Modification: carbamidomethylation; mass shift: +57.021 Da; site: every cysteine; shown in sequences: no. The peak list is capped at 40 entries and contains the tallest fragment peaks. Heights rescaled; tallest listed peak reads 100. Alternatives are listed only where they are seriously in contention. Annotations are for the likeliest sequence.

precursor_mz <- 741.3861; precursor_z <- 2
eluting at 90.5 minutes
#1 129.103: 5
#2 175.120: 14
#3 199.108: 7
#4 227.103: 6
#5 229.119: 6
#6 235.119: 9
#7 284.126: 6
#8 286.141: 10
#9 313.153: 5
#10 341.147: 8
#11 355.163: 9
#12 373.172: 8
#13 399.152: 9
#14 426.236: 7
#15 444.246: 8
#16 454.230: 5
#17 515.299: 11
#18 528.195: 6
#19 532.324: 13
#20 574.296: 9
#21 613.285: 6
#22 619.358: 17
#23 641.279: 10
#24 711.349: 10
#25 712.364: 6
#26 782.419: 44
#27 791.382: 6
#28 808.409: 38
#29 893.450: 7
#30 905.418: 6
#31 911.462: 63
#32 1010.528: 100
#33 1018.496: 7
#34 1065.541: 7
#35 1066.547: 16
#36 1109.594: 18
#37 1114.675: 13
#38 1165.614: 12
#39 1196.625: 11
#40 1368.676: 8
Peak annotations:
y1 175.12
y4 532.32
y5 619.36
y6 782.42
y7 911.46
y8 1010.53
y9 1109.59
y10 1196.63
y12 1368.68
b3 286.14
b4 373.17
y4-NH3 515.30
y7-H2O 893.45
b4-H2O 355.16
b5-H2O 454.23
int VE 229.12
Top hit: LGDSVVEYSPLFR - very high
Formula: C68H104N16O21
Precursor mass error: +1.0 ppm
Matched intensity: 61%
Bond coverage: 9 of 12
From protein: AAA+ ATPase domain-containing protein (g.36594, A0A1B6F584)
Position in protein: 2011-2023
Measured neutral mass: 1480.758 Da
Order not shown by the fragments: G2-D3, P10-F12

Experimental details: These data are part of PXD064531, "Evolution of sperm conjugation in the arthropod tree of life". Sample details: organism: Cuerna striata; material: spermatostyles (pooled from several males); extract: SDS-PAGE gel slice, in-gel tryptic digest; fraction: gel slice 2. Cleavage enzyme: trypsin. The instrument used was Orbitrap Fusion Lumos.